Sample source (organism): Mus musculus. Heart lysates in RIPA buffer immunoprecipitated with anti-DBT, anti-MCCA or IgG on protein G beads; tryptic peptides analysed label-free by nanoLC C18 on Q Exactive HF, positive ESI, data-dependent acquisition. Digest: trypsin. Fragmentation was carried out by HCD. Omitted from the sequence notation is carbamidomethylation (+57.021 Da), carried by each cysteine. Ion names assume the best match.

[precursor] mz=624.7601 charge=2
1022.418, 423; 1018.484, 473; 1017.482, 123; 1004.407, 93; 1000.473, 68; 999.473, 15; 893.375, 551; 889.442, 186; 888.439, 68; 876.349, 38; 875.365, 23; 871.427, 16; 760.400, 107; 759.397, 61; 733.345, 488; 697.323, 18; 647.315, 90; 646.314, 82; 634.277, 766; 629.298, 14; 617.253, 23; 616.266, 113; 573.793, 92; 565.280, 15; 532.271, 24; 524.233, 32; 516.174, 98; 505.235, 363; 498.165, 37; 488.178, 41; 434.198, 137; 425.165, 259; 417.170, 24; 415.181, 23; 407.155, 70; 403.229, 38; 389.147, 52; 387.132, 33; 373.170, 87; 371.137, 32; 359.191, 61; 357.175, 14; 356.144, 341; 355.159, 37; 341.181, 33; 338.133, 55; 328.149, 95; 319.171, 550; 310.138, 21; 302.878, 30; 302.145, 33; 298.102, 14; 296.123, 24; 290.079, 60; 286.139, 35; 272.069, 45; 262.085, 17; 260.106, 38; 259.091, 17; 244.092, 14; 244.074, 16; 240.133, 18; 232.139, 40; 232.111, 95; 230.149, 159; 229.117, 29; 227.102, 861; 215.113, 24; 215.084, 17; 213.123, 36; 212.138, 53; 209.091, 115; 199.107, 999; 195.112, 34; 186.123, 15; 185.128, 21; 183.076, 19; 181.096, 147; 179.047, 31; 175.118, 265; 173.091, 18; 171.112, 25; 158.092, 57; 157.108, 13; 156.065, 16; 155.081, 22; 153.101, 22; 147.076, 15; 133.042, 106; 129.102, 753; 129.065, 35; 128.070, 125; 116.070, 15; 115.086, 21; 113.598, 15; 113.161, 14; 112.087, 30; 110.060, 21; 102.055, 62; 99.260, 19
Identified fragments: 175.118 [y_1] | 232.139 [y_2] | 319.171 [y_3] | 434.198 [y_4] | 505.235 [y_5] | 634.277 [y_6] | 733.345 [y_7] | 893.375 [y_8] | 1022.418 [y_9] | 156.065 [b_1] | 227.102 [b_2] | 356.144 [b_3] | 516.174 [b_4] | 157.108 [y_1-18] | 158.092 [y_1-17] | 215.113 [y_2-17] | 302.145 [y_3-17] | 417.170 [y_4-17] | 616.266 [y_6-18] | 617.253 [y_6-17] | 875.365 [y_8-18] | 876.349 [y_8-17] | 1004.407 [y_9-18] | 209.091 [b_2-18] | 338.133 [b_3-18] | 498.165 [b_4-18] | 128.070 [a_1] | 199.107 [a_2] | 328.149 [a_3] | 488.178 [a_4] | 229.117 [internal VE] | 232.111 [internal CV-28] | 260.106 [internal CV] | 262.085 [internal EC-28] | 272.069 [internal EC-18] | 290.079 [internal EC] | 371.137 [internal ECV-18] | 389.147 [internal ECV] | 415.181 [internal VEAD] | 102.055 [imm E] | 112.087 [imm R-17] | 133.042 [imm C(cam)]
Putative peptide: (+26)-EAECVEADSGR, probable
Calculated monoisotopic mass: 1247.5088 Da | Precursor mass error: -2.5 ppm | Cleavages seen: 10 of 10 | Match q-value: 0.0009 | Residues whose order the peaks leave open: none